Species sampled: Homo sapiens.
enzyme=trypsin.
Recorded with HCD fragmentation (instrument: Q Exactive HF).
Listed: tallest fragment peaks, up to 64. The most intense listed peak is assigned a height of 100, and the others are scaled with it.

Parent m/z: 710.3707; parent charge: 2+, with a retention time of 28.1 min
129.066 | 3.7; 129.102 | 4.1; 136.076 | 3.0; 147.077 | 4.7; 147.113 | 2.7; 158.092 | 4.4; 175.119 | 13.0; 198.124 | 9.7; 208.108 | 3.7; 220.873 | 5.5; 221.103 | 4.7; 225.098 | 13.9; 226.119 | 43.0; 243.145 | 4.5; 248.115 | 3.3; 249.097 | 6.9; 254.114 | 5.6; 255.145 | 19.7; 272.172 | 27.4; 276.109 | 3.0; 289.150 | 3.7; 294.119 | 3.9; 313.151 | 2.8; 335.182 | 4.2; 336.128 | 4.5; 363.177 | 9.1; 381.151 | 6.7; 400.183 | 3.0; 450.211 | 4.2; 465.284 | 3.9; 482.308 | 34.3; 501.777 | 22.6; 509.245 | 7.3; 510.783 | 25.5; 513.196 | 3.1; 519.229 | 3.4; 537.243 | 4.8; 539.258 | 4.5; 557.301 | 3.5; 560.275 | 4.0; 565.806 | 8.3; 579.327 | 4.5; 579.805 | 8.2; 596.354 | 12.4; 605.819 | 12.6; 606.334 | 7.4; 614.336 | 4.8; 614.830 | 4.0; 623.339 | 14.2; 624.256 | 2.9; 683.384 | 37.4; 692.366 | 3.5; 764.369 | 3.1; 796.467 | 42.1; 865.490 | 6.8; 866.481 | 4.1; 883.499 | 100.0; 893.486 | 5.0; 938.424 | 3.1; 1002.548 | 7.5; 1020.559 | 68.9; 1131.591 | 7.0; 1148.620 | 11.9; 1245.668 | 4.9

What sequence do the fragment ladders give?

For precursor m/z 710.3707 and charge 2+: neutral mass 1418.727 Da.

y ions, from the C-terminus, starting at water plus a proton (19.018):
y1 175.119: +156.101 = R
y2 272.172: +97.053 = P
y4 482.308: +210.136 = maybe L/I + P; order not shown
y5 596.354: +114.046 = N
y6 683.384: +87.030 = S
y7 796.467: +113.083 = L/I
y8 883.499: +87.032 = S
y9 1020.559: +137.060 = H
y10 1148.620: +128.061 = Q
y11 1245.668: +97.048 = P
Going from the last y ion to the whole peptide (MH+): 174.07 = maybe A + C, or S + S; order not shown

Take a proton (1.007) as the start and read the b series from the N-terminus:
b? 400.183: +399.176 = an unresolved gap
b? 537.243: +137.060 = H
b? 938.424: +401.181 = an unresolved gap

From these steps alone: [174.07 Da]PQHSLSN[210.136 Da]PR. Any L could be I.

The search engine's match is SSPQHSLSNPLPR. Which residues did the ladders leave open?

174.07 = SS (calculated 174.064)
210.136 = PL (calculated 210.137)
The whole peptide comes to 1418.727 Da, against 1418.727 measured.

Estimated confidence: 99%
Labelled peaks: 883.50 y8, 1020.56 y9, 226.12 internal PQ, 796.47 y7, 683.38 y6, 482.31 y4, 272.17 y2, 510.78 y9++, 501.78 y9-H2O++, 255.15 y2-NH3, 623.34 y11++, 225.10 internal HS, 175.12 y1, 596.35 y5, 1148.62 y10, 198.12 internal PQ-CO, 363.18 internal PQH, 565.81 y10-H2O++, 1002.55 y9-H2O, 509.25 b10-H2O++, 1131.59 y10-NH3, 865.49 y8-H2O, 254.11 b3-H2O, 1245.67 y11, 614.34 y11-H2O++, 537.24 b5, 147.08 a2, 579.33 y5-NH3, 158.09 y1-NH3, 450.21 internal SPQH, 866.48 y8-NH3, 614.83 y11-NH3++, 465.28 y4-NH3, 519.23 b5-H2O, 938.42 b9, 400.18 b4, 313.15 internal SPQ